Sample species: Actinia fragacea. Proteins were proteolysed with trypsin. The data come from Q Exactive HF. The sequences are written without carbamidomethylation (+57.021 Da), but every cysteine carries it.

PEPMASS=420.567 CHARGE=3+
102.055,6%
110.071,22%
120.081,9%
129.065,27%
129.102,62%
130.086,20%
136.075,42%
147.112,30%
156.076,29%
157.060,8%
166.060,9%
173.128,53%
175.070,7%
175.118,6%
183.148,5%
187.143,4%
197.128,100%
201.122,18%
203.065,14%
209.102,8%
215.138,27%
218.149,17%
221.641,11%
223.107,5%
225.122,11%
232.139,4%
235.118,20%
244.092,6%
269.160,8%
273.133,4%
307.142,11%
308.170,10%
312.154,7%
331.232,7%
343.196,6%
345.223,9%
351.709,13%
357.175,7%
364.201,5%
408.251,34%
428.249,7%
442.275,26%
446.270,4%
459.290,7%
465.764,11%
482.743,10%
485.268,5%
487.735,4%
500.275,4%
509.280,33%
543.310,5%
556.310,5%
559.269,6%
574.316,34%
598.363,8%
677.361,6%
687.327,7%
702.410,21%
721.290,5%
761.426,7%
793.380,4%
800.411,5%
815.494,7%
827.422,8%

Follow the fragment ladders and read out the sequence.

For the precursor at m/z 420.567 in charge state 3+, the neutral mass is 1258.679 Da.

y ladder, starting at 19.018 for water plus a proton, read from the C-terminus:
y1 147.112: +128.094 = K
y2 218.149: +71.037 = A
y3 331.232: +113.083 = L/I
y4 459.290: +128.058 = Q
y5 574.316: +115.026 = D
y6 702.410: +128.094 = K
y7 815.494: +113.084 = L/I
Subtract the last y ion from the whole peptide (MH+): 444.19 = an unassigned stretch

Reading, N- to C-terminus: <gap 444.19>LKDQLAK (unresolved stretches are given as masses). Mass does not tell L from I, so L stands for either.

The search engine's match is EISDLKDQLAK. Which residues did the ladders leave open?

444.19 = EISD (calculated 444.186)
Total: 1258.677 Da calculated, 1258.679 Da from the precursor.

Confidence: firm
Ion assignments: 102.055 = a1, 129.102 = y1-H2O, 130.086 = y1-NH3, 147.112 = y1, 201.122 = y2-NH3, 215.138 = a2, 218.149 = y2, 225.122 = b2-H2O, 312.154 = b3-H2O, 331.232 = y3, 343.196 = y6-NH3(2+), 351.709 = y6(2+), 357.175 = int. DQL, 408.251 = y7(2+), 459.290 = y4, 465.764 = y8(2+), 485.268 = int. LKDQ, 500.275 = y9-H2O(2+), 509.280 = y9(2+), 556.310 = y5-H2O, 574.316 = y5, 702.410 = y6, 815.494 = y7